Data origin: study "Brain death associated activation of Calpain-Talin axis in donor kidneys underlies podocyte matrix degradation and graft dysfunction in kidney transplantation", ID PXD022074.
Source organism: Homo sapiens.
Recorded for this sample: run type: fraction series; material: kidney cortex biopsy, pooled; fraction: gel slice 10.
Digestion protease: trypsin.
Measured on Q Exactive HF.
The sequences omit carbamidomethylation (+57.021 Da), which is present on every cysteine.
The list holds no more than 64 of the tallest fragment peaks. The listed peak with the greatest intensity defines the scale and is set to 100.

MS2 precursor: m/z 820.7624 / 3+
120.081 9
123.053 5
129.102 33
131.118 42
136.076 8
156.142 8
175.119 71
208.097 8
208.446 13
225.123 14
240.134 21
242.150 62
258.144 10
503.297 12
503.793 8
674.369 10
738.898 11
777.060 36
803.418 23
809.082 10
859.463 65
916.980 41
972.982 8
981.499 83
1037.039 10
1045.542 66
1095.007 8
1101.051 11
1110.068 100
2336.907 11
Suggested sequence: LQEKEDLQELNDRLAVYIDR
Match confidence: 0.90
Modified residues: none
Calculated mass: 2459.2656 Da
Precursor error: -0.1 ppm
Bonds covered: 9 of 19
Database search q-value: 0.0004
Protein match: Prelamin-A/C (LMNA, P02545)
Protein positions: 29-48
Fragment matches: y1 (175.12) | y8 2+ (503.30) | y11 2+ (674.37) | y12 2+ (738.90) | y14 2+ (859.46) | y15 2+ (916.98) | y16 2+ (981.50) | y17 2+ (1045.54) | y18 2+ (1110.07) | b2 (242.15) | y16-NH3 2+ (972.98) | y17-NH3 2+ (1037.04) | y18-H2O 2+ (1101.05) | b2-NH3 (225.12) | int. EK-H2O (240.13) | int. EK (258.14) | immonium Y (136.08)